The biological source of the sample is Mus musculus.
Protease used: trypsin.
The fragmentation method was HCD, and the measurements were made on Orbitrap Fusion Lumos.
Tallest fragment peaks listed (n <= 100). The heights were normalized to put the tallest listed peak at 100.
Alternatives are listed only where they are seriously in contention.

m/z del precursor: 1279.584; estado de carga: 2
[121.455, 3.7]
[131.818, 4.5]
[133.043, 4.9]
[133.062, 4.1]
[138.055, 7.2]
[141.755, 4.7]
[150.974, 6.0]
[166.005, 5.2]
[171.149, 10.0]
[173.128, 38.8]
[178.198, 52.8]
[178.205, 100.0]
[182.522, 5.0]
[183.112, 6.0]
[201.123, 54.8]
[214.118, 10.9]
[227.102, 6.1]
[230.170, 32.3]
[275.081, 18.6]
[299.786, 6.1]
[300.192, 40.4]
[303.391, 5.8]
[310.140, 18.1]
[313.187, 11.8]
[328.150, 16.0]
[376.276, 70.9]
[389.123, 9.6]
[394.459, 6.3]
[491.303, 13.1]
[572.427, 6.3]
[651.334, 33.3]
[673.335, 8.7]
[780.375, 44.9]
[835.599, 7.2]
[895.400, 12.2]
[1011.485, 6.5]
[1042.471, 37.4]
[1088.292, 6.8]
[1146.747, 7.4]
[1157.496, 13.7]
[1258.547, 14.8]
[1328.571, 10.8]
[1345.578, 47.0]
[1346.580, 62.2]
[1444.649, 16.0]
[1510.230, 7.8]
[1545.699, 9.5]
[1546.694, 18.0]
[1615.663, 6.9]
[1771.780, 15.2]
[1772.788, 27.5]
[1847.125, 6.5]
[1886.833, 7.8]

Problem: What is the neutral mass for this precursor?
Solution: Result 2557.153 Da; calc: (m/z − 1.00728) × 2.

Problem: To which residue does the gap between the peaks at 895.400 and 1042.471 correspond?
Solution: Measured gap 147.071 versus residue mass 147.068: a match to phenylalanine (F).

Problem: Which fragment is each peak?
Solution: 376.28 y1; 491.30 y2; 651.33 y3; 780.38 y4; 895.40 y5; 1042.47 y6; 1157.50 y7; 1258.55 y8; 1345.58 y9; 1444.65 y10; 1545.70 y11; 1771.78 y13; 201.12 b2; 300.19 b3; 673.34 b6; 183.11 b2-H2O; 173.13 a2; 214.12 internal VN; 227.10 internal PE; 275.08 internal NC(+57.02); 310.14 internal PET-H2O; 313.19 internal VVN; 328.15 internal PET; 389.12 internal NC(+57.02)N; 133.04 immonium C(cam); 230.17 intact tag; 1346.58 y9 isotope; 1772.79 y13 isotope

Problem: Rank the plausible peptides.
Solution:
1) TVVVNC(+57.02)NPETVSTDFDEC(+57.02)DK(+229.16) - 0.99

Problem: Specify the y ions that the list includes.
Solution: y1, y2, y3, y4, y5, y6, y7, y8, y9, y10, y11 and y13.